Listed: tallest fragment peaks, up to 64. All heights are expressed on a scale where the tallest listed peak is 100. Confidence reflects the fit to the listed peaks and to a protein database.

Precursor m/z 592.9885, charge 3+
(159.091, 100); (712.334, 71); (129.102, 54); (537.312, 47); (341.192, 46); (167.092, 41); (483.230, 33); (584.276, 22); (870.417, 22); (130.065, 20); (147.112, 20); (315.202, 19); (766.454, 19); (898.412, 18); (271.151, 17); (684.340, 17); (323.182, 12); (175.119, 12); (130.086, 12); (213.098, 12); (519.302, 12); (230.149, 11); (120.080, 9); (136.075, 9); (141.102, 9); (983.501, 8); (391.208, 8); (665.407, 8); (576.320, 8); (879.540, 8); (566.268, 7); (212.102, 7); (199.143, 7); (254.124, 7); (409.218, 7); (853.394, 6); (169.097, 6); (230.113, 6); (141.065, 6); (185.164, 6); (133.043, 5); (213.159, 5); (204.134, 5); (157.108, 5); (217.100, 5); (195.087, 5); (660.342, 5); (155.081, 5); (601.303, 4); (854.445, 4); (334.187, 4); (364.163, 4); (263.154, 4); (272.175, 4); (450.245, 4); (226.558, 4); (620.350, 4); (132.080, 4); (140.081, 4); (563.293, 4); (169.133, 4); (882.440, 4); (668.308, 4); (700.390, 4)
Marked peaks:
m/z 147.112: y1
m/z 341.192: y2
m/z 537.312: y4
m/z 665.407: y5
m/z 766.454: y6
m/z 879.540: y7
m/z 271.151: b2
m/z 483.230: b4
m/z 584.276: b5
m/z 712.334: b6
m/z 898.412: b7
m/z 129.102: y1-H2O
m/z 130.086: y1-NH3
m/z 323.182: y2-H2O
m/z 519.302: y4-H2O
m/z 254.124: b2-NH3
m/z 566.268: b5-H2O
m/z 660.342: b11-H2O(2+)
m/z 684.340: a6
m/z 870.417: a7
m/z 212.102: int NP
m/z 230.113: int TQ
m/z 230.149: int TK
m/z 391.208: int PVH[+57.0215]
m/z 159.091: immonium W
Likeliest peptide: RNPDTQWITKPVH[+57.0215]K (prob. 75%)

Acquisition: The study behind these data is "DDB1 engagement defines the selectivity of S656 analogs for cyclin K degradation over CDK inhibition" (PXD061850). The specimen is from Homo sapiens. The sample: strain: OCI-AML5; material: cells. Peptides were produced with trypsin as the protease. Mass spectrometer Q Exactive HF, fragmentation HCD.